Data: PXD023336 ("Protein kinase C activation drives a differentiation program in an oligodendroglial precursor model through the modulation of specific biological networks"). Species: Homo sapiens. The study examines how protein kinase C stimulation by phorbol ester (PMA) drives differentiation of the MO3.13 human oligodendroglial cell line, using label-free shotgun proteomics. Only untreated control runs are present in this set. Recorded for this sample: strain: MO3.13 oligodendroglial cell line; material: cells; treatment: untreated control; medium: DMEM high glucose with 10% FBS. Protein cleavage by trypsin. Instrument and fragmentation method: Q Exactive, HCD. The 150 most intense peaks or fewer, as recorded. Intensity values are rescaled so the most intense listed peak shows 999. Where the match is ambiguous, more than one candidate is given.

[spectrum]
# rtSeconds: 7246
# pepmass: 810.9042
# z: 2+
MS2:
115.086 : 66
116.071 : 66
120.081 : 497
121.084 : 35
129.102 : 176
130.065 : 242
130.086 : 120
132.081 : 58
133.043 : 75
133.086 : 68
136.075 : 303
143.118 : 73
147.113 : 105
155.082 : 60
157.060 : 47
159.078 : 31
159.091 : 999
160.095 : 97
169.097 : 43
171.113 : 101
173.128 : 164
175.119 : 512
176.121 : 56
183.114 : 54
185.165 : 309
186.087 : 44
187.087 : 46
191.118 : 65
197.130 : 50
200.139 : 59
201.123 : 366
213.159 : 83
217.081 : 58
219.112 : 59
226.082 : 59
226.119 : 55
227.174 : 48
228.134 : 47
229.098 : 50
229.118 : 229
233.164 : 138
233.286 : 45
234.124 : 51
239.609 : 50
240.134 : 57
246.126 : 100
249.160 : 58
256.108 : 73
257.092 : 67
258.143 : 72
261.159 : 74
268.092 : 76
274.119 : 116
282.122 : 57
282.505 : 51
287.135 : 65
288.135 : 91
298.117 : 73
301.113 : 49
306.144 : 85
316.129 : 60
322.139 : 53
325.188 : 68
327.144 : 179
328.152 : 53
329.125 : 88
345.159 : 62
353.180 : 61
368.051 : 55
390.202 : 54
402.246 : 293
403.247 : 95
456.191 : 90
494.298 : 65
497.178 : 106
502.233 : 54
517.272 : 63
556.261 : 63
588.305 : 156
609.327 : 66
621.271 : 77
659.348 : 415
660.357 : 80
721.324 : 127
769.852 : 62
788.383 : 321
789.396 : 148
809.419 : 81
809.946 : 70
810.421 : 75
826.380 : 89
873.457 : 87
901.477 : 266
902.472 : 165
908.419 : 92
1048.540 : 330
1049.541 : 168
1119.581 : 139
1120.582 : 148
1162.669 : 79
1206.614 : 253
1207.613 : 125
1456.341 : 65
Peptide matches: {"VEWSAFLEAADNLR": 0.99}
Theoretical neutral mass: 1619.7944 Da
Share of listed intensity explained: 55%
Bond coverage: 11 of 13
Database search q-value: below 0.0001
Residues the ladder does not order: V1-E2, N12-L13
Assigned peaks: 159.091 (imm W); 175.119 (y1); 120.081 (imm F); 659.348 (y6); 201.123 (a2); 1048.540 (y9); 788.383 (y7); 402.246 (y3); 901.477 (y8); 1206.614 (y11); 229.118 (b2); 1049.541 (y9 isotope); 588.305 (y5); 1120.582 (y10 isotope); 1119.581 (y10); 233.164 (internal-FL-CO); 1207.613 (y11 isotope); 274.119 (internal-WS); 160.095 (imm W isotope); 403.247 (y3 isotope); 288.135 (internal-EW-CO); 306.144 (internal-SAF); 660.357 (y6 isotope); 261.159 (internal-FL); 256.108 (internal-WS-H2O); 298.117 (internal-EW-H2O); 191.118 (internal-AF-CO); 517.272 (y4); 316.129 (internal-EW); 200.139 (internal-NL-CO); 219.112 (internal-AF); 176.121 (y1 isotope); 502.233 (b4); 390.202 (internal-FLE); 301.113 (internal-ADN); 228.134 (internal-NL); 121.084 (imm F isotope); 159.078 (internal-SA)